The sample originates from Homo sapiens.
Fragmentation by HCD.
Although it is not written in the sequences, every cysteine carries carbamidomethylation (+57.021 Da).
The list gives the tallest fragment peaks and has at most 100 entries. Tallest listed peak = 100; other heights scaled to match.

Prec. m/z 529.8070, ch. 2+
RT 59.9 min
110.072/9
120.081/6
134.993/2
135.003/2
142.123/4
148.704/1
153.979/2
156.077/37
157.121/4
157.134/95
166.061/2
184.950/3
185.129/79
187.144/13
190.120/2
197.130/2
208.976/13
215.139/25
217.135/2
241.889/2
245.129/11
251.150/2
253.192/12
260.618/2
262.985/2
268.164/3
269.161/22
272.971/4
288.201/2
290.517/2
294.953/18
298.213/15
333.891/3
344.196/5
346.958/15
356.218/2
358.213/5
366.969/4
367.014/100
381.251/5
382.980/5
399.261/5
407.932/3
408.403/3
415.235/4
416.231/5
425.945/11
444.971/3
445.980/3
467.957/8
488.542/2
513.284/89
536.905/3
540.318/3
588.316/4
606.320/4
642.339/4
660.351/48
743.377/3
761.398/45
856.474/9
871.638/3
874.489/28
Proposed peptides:
1) ALLTFPFLH, probability 99%
Modified residues: none
Share of listed intensity explained: 67%
Taxon: Homo sapiens
Stretches of unproven order: A1-L2
Fragment assignments: imm H 110.07, imm F 120.08, y1+ 156.08, a2+ 157.13, b2+ 185.13, int. LT-CO 187.14, int. LT-H2O 197.13, int. LT 215.14, int. FP-CO 217.14, int. FP 245.13, y2-H2O+ 251.15, y2+ 269.16, b3+ 298.21, int. PFL 358.21, b4-H2O+ 381.25, b4+ 399.26, y3+ 416.23, y4+ 513.28, y5+ 660.35, y6+ 761.40, y7-H2O+ 856.47, y7+ 874.49